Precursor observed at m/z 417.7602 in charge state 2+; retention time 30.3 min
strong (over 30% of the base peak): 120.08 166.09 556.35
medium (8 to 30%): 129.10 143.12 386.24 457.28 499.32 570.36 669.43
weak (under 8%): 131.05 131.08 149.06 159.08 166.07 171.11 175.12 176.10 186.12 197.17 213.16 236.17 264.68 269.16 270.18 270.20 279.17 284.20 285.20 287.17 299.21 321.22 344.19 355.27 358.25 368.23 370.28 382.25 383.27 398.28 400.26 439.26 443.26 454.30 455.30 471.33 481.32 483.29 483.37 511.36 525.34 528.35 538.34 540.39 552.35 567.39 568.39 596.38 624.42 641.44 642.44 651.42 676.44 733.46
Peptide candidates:
- TGKVIGLF, probability 50%
- TGKVLGLF, probability 50%
I/L variants: identical fragment masses.
Precursor neutral mass: 833.506 Da
Marked peaks, assuming the first: 166.09 = y1 +F | 279.17 = y2 +L | 676.44 = y6 | 733.46 = y7 +G | 159.08 = b2 +TG | 287.17 = b3 +K | 386.24 = b4 +V | 499.32 = b5 +I | 556.35 = b6 +G | 669.43 = b7 +L | 269.16 = b3-H2O | 368.23 = b4-H2O | 481.32 = b5-H2O | 538.34 = b6-H2O | 651.42 = b7-H2O | 131.08 = a2 | 358.25 = a4 | 471.33 = a5 | 528.35 = a6 | 641.44 = a7 | 143.12 = IG-CO internal | 171.11 = IG internal | 186.12 = GK internal | 213.16 = VI internal | 284.20 = IGL internal | 383.27 = VIGL internal | 398.28 = GKVI internal | 120.08 = imm F

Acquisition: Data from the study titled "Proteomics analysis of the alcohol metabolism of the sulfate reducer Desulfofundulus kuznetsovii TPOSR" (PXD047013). Sample source (organism): Desulfofundulus sp. TPOSR. Experimental condition: strain: TPOSR (DSM 110707); genome: GCF_011393055.1; material: cells; time: mid-exponential phase. For digestion, trypsin was used. MS instrument: Orbitrap Exploris 480 | fragmentation: HCD.